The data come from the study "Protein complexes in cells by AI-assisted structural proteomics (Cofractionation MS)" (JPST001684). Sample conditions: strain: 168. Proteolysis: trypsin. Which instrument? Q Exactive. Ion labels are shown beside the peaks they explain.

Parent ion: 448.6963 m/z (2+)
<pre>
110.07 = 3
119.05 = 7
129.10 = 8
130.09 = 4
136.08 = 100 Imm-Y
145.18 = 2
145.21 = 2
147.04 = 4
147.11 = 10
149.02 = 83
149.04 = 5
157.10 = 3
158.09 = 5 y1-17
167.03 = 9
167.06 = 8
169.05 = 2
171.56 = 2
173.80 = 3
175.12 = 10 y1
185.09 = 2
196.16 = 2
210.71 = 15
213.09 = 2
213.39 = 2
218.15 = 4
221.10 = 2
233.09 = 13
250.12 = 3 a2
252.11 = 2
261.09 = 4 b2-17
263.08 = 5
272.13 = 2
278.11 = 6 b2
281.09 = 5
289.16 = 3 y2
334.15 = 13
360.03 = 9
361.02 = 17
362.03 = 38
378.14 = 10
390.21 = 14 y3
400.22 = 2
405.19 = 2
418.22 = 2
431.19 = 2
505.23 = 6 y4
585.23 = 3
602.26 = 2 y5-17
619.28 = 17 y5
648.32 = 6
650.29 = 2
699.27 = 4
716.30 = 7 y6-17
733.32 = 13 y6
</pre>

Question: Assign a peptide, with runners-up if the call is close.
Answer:
1. YNNDTNR - 0.99

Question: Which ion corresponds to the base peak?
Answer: m/z 136.08 is Imm-Y: the immonium ion of tyrosine.

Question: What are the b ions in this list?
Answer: b2.